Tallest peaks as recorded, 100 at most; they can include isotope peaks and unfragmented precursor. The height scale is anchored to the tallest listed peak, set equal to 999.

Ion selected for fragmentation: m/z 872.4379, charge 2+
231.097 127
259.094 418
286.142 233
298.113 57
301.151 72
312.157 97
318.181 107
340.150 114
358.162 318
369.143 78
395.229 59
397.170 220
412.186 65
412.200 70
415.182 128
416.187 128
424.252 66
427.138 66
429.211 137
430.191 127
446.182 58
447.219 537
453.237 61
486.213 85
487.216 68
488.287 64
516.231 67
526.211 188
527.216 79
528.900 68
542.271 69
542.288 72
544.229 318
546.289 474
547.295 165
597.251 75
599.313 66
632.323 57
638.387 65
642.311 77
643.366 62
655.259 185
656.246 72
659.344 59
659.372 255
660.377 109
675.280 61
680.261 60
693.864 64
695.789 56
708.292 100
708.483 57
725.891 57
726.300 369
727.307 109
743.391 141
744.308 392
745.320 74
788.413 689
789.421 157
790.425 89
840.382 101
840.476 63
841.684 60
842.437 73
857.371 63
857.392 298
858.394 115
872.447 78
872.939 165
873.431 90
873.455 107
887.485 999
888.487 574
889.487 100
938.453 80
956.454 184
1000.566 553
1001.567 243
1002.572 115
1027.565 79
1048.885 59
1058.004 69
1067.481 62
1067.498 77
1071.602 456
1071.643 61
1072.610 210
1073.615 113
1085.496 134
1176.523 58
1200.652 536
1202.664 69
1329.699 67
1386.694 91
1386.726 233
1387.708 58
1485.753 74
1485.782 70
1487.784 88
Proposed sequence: EEVGEEAIVELVENGK
ID confidence: very high, 99%
PTMs: none
Monoisotopic mass: 1742.8574 Da
Mass error: +2.2 ppm
Matched intensity: 75%
Organism: Homo sapiens
Stretches of unproven order: N14-K16
Annotated peaks: 231.10: a2 | 259.09: b2 | 286.14: int(EVG) | 301.15: y3-NH3 | 318.18: y3 | 340.15: b3-H2O | 358.16: b3 | 397.17: b4-H2O | 415.18: b4 | 429.21: y4-H2O | 430.19: y4-NH3 | 447.22: y4 | 516.23: a5 | 526.21: b5-H2O | 527.22: b5-H2O isotope | 544.23: b5 | 546.29: y5 | 547.30: y5 isotope | 655.26: b6-H2O | 659.37: y6 | 660.38: y6 isotope | 693.86: y13^2+ | 726.30: b7-H2O | 727.31: b7-H2O isotope | 743.39: y14^2+ | 744.31: b7 | 788.41: y7 | 789.42: y7 isotope | 790.43: y7 2nd isotope | 857.39: b8 | 858.39: b8 isotope | 887.49: y8 | 888.49: y8 isotope | 889.49: y8 2nd isotope | 938.45: b9-H2O | 956.45: b9 | 1000.57: y9 | 1001.57: y9 isotope | 1002.57: y9 2nd isotope | 1067.48: b10-H2O | 1071.60: y10 | 1072.61: y10 isotope | 1073.62: y10 2nd isotope | 1085.50: b10 | 1200.65: y11 | 1329.70: y12 | 1386.73: y13 | 1485.78: y14

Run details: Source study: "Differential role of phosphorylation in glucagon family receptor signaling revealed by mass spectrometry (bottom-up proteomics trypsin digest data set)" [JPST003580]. The sample derives from Homo sapiens. The sample: strain: FreeStyle 293-F; material: cells; treatment: vehicle (DMSO); time: 10 min. The protein sample was treated with trypsin for digestion.